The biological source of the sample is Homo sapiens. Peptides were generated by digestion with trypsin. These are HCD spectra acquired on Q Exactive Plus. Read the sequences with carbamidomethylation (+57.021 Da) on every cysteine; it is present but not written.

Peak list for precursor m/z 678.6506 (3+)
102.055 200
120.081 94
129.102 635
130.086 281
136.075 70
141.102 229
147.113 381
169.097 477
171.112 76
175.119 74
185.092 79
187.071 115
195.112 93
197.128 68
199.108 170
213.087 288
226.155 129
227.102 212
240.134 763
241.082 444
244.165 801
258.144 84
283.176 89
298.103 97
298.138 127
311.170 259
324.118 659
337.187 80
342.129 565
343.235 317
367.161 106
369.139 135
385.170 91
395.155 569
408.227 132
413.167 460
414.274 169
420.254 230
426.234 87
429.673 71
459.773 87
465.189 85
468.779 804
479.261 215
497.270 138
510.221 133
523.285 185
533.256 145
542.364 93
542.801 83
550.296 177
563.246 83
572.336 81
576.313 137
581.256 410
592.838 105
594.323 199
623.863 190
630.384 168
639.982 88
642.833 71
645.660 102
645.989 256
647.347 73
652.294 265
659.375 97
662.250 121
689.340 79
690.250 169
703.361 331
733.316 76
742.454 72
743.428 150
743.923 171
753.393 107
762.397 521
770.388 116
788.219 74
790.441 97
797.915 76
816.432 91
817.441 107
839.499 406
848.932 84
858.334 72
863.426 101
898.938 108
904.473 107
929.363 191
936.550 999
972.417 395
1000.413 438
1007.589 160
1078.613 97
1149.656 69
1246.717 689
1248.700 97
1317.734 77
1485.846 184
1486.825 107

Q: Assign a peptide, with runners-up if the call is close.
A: S[Phospho]ET[Phospho]APAAPAAAPPAEKAPVK
Probability correct: 95%
Not ruled out: none

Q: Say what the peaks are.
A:
936.550 → y9
468.779 → y9^2
240.134 → int APA
1246.717 → y13
129.102 → y1-H2O
1000.413 → b11-H3PO4
839.499 → y8
147.113 → y1
343.235 → y3
130.086 → y1-NH3
311.170 → int APAA
645.989 → p-H3PO4^3
420.254 → y8^2
479.261 → int PAAPAA
102.055 → Imm-E
594.323 → int PPAEKA
929.363 → b10-H3PO4
623.863 → y13^2
523.285 → int PPAEK
1485.846 → y16
743.923 → y16^2 iso1
414.274 → y4
690.250 → b7-H3PO4
1007.589 → y10
743.428 → y16^2
497.270 → int PAEKA
408.227 → int PAAPA
298.138 → int PAE
659.375 → y14^2
1078.613 → y11
542.364 → y5
426.234 → int PAEK
459.773 → y9-H2O^2
337.187 → int PAAP
1317.734 → y14
788.219 → b7
742.454 → y7
858.334 → b9-H3PO4
1149.656 → y12

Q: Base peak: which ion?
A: The peak at m/z 936.550 comes from y9, that is, the last 9 residues (PPAEKAPVK), charge 1+.

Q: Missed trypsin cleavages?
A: Count: 1. Location: after K16.

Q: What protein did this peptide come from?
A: Histone H1.2 (H1-2, P16403), residues 2 to 21.

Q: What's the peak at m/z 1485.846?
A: The ion observed at m/z 1485.846 is y16. It represents the last 16 residues (PAAPAAAPPAEKAPVK), charge 1+.